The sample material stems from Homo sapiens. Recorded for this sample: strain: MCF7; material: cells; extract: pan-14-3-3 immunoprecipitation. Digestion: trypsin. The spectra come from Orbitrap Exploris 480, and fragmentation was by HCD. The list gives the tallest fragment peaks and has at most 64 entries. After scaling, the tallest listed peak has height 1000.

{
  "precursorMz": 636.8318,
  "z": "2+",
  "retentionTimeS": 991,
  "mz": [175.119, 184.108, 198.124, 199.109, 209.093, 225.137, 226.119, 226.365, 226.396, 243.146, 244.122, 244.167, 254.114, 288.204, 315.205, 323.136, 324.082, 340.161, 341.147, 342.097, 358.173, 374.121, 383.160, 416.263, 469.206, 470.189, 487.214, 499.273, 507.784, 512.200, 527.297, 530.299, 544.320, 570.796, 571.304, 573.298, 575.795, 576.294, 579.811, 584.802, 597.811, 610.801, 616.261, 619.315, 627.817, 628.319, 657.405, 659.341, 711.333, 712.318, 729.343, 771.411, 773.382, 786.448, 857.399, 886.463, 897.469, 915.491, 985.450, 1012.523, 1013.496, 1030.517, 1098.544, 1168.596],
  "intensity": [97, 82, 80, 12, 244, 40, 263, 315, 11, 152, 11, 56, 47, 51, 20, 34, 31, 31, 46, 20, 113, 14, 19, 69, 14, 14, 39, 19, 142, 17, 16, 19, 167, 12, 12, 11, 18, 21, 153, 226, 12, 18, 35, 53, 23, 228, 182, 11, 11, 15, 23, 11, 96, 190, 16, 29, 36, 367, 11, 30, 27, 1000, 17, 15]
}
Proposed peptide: NKDEEIQQLR 0.99
Modified residues: none; Calculated monoisotopic mass: 1271.6470 Da; Precursor mass error: +1.6 ppm; Share of listed intensity explained: 65%; Bond coverage: 9 of 9; Protein's organism: Homo sapiens; Observed mass: 1271.649 Da
Peak assignments: y1 = 175.119, b2-H2O = 225.137, b2-NH3 = 226.119, b2 = 243.146, y2 = 288.204, b3-H2O = 340.161, b3-NH3 = 341.147, b3 = 358.173, DEE internal = 374.121, y3 = 416.263, b4-H2O = 469.206, b4-NH3 = 470.189, b4 = 487.214, y4-NH3 = 527.297, y4 = 544.320, y9 2+ = 579.811, b5 = 616.261, precursor-NH3 2+ = 628.319, y5 = 657.405, b6-H2O = 711.333, b6-NH3 = 712.318, b6 = 729.343, y6 = 786.448, b7 = 857.399, y7 = 915.491, y8-NH3 = 1013.496, y8 = 1030.517, b9 = 1098.544